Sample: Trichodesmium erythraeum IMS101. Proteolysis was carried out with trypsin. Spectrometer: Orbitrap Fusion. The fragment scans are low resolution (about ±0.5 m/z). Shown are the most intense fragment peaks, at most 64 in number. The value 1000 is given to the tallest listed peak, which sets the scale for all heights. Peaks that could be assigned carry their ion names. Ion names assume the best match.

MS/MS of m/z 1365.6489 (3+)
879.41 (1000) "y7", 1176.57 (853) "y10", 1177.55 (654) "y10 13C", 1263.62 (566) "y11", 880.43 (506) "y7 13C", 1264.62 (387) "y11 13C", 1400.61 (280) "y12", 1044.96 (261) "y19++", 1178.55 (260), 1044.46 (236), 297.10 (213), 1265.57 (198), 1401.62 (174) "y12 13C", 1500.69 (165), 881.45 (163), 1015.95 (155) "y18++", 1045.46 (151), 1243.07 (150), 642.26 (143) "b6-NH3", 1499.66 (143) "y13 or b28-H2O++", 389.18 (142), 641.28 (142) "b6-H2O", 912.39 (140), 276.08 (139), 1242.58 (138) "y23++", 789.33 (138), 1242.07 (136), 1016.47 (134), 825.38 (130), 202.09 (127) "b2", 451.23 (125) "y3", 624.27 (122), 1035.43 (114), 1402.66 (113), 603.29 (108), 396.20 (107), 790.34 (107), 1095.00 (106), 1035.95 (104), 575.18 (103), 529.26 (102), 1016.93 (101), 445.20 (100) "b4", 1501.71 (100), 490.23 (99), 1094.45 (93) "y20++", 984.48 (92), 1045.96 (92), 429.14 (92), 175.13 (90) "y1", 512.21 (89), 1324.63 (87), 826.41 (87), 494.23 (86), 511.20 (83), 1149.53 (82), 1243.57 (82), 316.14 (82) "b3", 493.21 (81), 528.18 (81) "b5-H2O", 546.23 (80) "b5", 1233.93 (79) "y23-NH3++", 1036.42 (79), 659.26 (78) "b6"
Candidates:
- SNNETLM(+15.99)QLTDADYPAQVGPGVYDVHSPSIPTTEYLR (confidence 90%)
Formula: C178H272N46O63S
Calculated mass: 4093.9215 Da
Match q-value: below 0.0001
Precursor neutral mass: 4093.925 Da
Residues whose order the peaks leave open: S1-N2, M7-Y14, P15-Q17, P20-V25, P28-I30, P31-E34, Y35-L36